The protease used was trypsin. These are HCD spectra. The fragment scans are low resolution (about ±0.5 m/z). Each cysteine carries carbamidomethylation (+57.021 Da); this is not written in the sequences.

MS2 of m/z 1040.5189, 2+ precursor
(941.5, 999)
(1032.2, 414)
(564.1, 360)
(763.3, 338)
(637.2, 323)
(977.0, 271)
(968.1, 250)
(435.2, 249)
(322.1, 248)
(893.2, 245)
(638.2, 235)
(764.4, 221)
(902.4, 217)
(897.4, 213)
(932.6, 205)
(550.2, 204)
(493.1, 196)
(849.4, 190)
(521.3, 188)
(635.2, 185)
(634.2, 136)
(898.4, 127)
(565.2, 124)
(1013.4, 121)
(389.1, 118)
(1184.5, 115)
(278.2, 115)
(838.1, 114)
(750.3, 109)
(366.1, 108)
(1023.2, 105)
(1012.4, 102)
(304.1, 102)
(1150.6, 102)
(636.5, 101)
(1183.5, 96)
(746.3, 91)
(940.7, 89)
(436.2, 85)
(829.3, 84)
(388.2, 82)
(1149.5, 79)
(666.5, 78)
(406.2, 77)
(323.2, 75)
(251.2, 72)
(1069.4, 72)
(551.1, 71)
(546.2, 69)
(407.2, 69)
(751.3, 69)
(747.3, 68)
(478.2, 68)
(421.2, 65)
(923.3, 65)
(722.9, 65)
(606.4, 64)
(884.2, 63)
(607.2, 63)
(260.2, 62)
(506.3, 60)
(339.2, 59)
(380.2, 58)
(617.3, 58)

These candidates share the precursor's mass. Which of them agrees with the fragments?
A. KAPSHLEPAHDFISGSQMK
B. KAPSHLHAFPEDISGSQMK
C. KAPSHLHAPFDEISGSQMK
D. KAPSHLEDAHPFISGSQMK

(A)

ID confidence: 99%
Peaks accounted for: 763.3 -> b7 | 637.2 -> y6 | 897.4 -> y8 | 550.2 -> y5 | 493.1 -> y4 | 521.3 -> b5 | 634.2 -> b6 | 898.4 -> y8 M+1 | 389.1 -> y3-NH3 | 278.2 -> y2 | 838.1 -> b16²⁺ | 750.3 -> y7 | 366.1 -> b4-H2O | 1012.4 -> y9 | 1183.5 -> b11 | 746.3 -> b7-NH3 | 388.2 -> y3-H2O | 1149.5 -> y10 | 406.2 -> y3 | 551.1 -> y5 M+1 | 751.3 -> y7 M+1 | 606.4 -> a6 | 260.2 -> y2-H2O | 617.3 -> b6-NH3